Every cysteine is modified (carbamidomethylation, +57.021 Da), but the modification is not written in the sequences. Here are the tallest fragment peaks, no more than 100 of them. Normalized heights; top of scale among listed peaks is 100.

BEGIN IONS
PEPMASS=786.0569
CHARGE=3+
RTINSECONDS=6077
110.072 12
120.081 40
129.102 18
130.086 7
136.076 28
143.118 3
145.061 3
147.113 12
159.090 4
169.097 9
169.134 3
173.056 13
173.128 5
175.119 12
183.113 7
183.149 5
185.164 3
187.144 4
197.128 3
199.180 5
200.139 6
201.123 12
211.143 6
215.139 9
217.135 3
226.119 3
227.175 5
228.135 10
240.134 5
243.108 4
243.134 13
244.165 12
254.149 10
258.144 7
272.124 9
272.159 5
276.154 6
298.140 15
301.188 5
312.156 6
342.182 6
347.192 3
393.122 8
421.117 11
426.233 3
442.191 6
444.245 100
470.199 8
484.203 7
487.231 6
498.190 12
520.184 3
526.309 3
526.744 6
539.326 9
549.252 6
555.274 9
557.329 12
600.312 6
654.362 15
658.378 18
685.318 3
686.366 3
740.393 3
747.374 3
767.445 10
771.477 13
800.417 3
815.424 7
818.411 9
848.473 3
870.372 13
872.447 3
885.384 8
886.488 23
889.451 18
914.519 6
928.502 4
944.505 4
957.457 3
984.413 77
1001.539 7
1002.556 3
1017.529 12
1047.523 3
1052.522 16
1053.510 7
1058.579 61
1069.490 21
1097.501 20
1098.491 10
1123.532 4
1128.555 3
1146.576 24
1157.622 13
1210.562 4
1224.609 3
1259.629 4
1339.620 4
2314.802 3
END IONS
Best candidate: TSDGHPFQNILEMDLTLPAEK
Confidence: 99%
Chemical formula: C103H162N26O35S
Mass error: +3.1 ppm
Protein match: Reticulon-like protein (102656074, A0A7M7LMQ9)
Species: Apis mellifera
Neutral mass: 2355.149 Da
Order taken from the database: T1-H5, P6-Q8, D14-L15
Matched peaks:
immonium H: 110.072
immonium F: 120.081
y(1)-H2O: 129.102
y(1)-NH3: 130.086
internal-DG-CO: 145.061
y(1): 147.113
internal-PA: 169.097
internal-DG: 173.056
internal-LP-CO: 183.149
internal-LT-CO: 187.144
internal-LT-H2O: 197.128
internal-IL-CO: 199.180
internal-NI-CO: 200.139
internal-LP: 211.143
internal-LT: 215.139
internal-IL: 227.175
internal-NI: 228.135
internal-QN: 243.108
internal-LE: 243.134
y(2)-H2O: 258.144
y(2): 276.154
internal-PAE: 298.140
y(3): 347.192
y(4)-H2O: 426.233
y(4): 444.245
a(5): 470.199
b(9)-NH3++: 484.203
internal-PFQN: 487.231
b(5): 498.190
y(5)-H2O: 539.326
b(10)++: 549.252
y(5): 557.329
internal-PFQNI: 600.312
y(6): 658.378
b(8): 870.372
y(15)-H2O++: 872.447
y(8): 886.488
b(9): 984.413
y(9): 1017.529
b(10): 1097.501
y(10)-H2O: 1128.555
y(10): 1146.576
b(12): 1339.620

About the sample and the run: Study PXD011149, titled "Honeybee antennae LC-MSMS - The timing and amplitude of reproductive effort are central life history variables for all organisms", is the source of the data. Material from Apis mellifera was analysed. Digested with trypsin. Acquisition was done on Q Exactive.